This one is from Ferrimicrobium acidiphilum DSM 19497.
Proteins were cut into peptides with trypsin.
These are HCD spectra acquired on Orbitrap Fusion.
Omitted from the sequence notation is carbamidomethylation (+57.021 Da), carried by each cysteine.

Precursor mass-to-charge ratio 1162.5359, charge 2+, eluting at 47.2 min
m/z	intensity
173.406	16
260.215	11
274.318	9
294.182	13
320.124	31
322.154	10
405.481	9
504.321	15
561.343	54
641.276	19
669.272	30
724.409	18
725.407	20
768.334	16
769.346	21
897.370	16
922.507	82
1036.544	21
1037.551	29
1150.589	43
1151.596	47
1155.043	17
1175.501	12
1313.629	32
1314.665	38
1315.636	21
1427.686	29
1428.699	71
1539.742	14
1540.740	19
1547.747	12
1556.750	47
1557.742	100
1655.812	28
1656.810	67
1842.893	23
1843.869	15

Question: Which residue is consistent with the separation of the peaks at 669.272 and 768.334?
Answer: Spacing 99.062 -> valine (V), residue mass 99.068.

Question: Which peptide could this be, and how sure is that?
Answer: GFDYWVENYNNPTYGPLFK
Estimated confidence: 0.99

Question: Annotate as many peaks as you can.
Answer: 294.182 -> y2, 504.321 -> y4, 561.343 -> y5, 724.409 -> y6, 922.507 -> y8, 1036.544 -> y9, 1150.589 -> y10, 1313.629 -> y11, 1427.686 -> y12, 1556.750 -> y13, 1655.812 -> y14, 320.124 -> b3, 669.272 -> b5, 768.334 -> b6, 897.370 -> b7, 1539.742 -> y13-NH3, 641.276 -> a5, 1151.596 -> y10 isotope, 1540.740 -> y13-NH3 isotope